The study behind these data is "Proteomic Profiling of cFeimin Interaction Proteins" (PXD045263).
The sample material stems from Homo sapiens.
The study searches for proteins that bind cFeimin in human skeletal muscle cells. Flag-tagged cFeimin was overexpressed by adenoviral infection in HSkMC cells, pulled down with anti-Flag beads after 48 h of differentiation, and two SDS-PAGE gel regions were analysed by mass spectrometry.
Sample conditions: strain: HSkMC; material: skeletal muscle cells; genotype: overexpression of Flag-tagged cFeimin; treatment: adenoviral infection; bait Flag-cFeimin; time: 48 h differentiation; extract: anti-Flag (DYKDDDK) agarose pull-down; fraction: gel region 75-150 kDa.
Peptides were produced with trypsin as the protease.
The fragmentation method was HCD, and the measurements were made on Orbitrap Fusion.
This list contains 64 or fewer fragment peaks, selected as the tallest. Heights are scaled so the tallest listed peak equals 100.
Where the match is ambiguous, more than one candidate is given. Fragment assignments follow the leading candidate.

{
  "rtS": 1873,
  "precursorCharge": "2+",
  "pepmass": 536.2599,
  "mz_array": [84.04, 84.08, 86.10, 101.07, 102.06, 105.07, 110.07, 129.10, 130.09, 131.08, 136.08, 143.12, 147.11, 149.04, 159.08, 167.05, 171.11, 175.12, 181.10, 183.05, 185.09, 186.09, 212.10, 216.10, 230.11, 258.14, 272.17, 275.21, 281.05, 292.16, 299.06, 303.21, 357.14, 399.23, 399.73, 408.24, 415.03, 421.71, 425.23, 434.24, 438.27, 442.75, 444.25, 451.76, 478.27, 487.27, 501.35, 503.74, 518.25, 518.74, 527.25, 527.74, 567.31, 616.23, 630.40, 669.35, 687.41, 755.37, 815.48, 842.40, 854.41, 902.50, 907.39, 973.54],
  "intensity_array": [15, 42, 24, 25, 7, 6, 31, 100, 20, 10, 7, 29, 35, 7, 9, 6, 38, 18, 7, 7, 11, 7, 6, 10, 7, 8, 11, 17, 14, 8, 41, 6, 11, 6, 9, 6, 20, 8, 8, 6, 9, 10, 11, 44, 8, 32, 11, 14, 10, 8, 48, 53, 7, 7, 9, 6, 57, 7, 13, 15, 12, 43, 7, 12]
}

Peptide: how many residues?
Number of residues: 9.

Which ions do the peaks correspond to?
* 84.04 = imm E-H2O
* 84.08 = imm K-NH3
* 101.07 = a1
* 102.06 = imm E
* 129.10 = y1-H2O
* 130.09 = y1-NH3
* 136.08 = imm Y
* 147.11 = y1
* 212.10 = b2-H2O
* 230.11 = b2
* 275.21 = y2
* 357.14 = b4-NH3
* 421.71 = y7++
* 438.27 = y3
* 527.25 = prec-H2O++
* 527.74 = prec-NH3++
* 567.31 = y4
* 616.23 = b6-H2O
* 755.37 = y6
* 842.40 = y7
* 907.39 = b8-H2O

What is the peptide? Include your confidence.
QTSGMEYKK (99%)